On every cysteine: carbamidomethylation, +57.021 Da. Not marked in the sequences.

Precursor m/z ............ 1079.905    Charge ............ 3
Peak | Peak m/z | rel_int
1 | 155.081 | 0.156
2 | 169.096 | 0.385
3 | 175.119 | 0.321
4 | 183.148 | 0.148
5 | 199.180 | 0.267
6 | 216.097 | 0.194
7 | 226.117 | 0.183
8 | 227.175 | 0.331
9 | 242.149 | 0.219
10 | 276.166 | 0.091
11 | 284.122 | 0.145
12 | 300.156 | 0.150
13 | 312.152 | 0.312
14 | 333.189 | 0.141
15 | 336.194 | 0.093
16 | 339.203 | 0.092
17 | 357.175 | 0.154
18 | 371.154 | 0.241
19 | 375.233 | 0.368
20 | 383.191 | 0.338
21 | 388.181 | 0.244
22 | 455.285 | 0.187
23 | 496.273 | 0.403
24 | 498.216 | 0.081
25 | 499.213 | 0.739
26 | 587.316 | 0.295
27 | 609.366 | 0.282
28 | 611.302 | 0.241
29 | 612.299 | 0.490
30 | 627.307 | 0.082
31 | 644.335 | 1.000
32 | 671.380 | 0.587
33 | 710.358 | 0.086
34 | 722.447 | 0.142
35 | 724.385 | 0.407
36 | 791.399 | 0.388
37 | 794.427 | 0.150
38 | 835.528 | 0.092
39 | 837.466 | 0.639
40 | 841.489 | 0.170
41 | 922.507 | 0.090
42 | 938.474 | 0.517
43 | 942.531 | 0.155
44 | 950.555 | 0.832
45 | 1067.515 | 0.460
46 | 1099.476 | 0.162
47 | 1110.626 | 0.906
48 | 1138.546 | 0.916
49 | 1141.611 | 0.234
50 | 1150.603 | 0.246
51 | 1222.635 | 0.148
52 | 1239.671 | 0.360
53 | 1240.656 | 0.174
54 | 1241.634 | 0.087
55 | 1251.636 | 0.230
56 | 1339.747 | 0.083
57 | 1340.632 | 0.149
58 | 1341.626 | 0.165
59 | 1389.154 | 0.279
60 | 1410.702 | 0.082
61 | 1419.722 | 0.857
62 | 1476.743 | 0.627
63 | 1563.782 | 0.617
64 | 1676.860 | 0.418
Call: ILLDPVDAIPASDQILSGPALAEFFGPDVTR
Estimated probability: 0.99
Elemental formula: C148H233N35O46
Cleavages seen: 18 of 30
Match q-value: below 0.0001
Source protein: DNA-binding protein, putative (SPO2581, Q5LQB2)
Neutral mass: 3236.693 Da
Residues whose order the peaks leave open: L3-D4, P5-A8, P10-I15, P19-A20, P27-D28
Assigned peaks: 175.119 -> y1 | 276.166 -> y2 | 375.233 -> y3 | 587.316 -> y5 | 644.335 -> y6 | 791.399 -> y7 | 938.474 -> y8 | 1067.515 -> y9 | 1138.546 -> y10 | 1251.636 -> y11 | 1419.722 -> y13 | 710.358 -> y13^2+ | 1476.743 -> y14 | 1563.782 -> y15 | 1676.860 -> y16 | 227.175 -> b2 | 455.285 -> b4 | 837.466 -> b8 | 950.555 -> b9 | 627.307 -> y6-NH3 | 199.180 -> a2 | 155.081 -> int. GP | 169.096 -> int. PA | 226.117 -> int. GPA | 242.149 -> int. QI | 300.156 -> int. DAI | 312.152 -> int. DPV | 339.203 -> int. GPAL | 357.175 -> int. DQI | 371.154 -> int. PASD | 383.191 -> int. PVDA | 496.273 -> int. PVDAI | 499.213 -> int. PASDQ | 612.299 -> int. PASDQI

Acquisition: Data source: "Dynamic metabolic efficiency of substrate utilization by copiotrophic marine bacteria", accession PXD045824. The study covers Alteromonas macleodii and Ruegeria pomeroyi DSS-3. Experimental condition: strain: DSS-3; material: cells; medium: glucose + acetate. Digestion enzyme: trypsin. Acquisition was done on Orbitrap Fusion.